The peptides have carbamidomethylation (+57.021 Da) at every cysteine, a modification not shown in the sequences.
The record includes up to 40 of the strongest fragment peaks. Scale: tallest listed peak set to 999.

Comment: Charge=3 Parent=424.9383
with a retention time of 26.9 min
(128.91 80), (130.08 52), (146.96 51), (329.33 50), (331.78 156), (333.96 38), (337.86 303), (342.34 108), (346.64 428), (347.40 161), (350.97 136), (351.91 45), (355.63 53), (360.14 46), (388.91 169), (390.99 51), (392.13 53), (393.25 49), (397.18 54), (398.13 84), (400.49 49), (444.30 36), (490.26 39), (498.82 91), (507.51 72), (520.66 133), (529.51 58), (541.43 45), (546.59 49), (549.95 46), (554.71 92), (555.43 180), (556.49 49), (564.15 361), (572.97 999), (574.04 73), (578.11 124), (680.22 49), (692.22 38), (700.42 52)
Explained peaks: 444.30 [y4+]; 700.42 [y6+]; 350.97 [y6++]; 529.51 [y9++]; 572.97 [y10++]; 507.51 [b9++]; 564.15 [b10++]; 342.34 [b6-H2O++ or y6-NH3++]
Interpretation: KSQTKKQIAIK
P(correct): 99%
Modified residues: none
Theoretical neutral mass: 1271.7925 Da
Matched intensity: 38%
Cleavages seen: 6 of 10
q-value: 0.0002
Taxon: Schizosaccharomyces pombe
Residues the ladder does not order: Q3-K5, K6-Q7, I8-A9

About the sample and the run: Organism(s): Schizosaccharomyces pombe OY26. Recorded for this sample: strain: oy26; material: whole cell lysate; extract: in-gel digest with GluC. The protease here was Glu-C. Acquired on LTQ Orbitrap Elite with CID. Expect fragment mass errors of up to 0.5 m/z.